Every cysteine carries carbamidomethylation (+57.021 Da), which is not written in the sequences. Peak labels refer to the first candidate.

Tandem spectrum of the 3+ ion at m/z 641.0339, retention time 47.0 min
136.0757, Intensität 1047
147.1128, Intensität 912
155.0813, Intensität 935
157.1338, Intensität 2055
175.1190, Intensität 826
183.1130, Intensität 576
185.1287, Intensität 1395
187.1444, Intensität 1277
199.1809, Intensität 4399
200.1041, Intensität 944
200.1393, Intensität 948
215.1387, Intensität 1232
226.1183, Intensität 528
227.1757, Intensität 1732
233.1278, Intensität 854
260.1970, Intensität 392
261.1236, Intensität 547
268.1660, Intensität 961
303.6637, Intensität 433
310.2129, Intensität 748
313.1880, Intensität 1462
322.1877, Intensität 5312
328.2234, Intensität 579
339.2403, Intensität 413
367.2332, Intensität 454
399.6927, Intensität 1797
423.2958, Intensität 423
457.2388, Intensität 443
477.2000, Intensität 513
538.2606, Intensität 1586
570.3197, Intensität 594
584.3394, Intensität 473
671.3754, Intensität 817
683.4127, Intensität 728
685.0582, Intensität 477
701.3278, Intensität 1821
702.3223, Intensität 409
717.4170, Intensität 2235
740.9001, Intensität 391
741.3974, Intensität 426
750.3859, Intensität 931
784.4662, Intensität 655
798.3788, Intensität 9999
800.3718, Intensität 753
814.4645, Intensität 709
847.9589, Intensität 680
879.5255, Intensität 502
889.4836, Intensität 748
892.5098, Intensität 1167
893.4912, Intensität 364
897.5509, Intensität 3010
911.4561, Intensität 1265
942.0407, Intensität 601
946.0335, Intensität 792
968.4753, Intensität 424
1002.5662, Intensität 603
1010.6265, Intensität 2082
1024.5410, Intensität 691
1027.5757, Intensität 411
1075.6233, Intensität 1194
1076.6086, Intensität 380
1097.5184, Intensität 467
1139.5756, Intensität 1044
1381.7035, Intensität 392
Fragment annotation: y1 175.1190 | y2 322.1877 | y4 538.2606 | y5 701.3278 | y6 798.3788 | y6^2+ 399.6927 | y7 911.4561 | y8 1024.5410 | y9 1139.5756 | y11 1381.7035 | y12^2+ 740.9001 | y14^2+ 847.9589 | b2 227.1757 | b3 328.2234 | b9 1010.6265 | y4-17^2+ 261.1236 | b3-18 310.2129 | b4-18 423.2958 | b8-18 879.5255 | b12-18^2+ 683.4127 | a2 199.1809 | internal IT-28 187.1444 | internal IT 215.1387 | internal VNKD 457.2388 | internal PYTD 477.2000 | immonium Y 136.0757 | y12^2+ iso1 741.3974
Peptide candidates:
1. IITIVNKDILPYTDFR - high
Mods: none; Precursor error: +4.1 ppm; Backbone bonds with an ion: 12 of 15; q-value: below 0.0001; Residues the ladder does not order: N6-K7, T13-D14

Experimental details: The sample derives from Burkholderia sp. H5.7(2011). Sample conditions: strain: SRS-46; genome: SAMN08567954; material: cells; treatment: uranyl nitrate; dose: 1000 µM uranium; time: 1 day; medium: 4 M medium with 0.04% yeast extract. Proteins were cut into peptides with trypsin. Mass spectrometer: Q Exactive.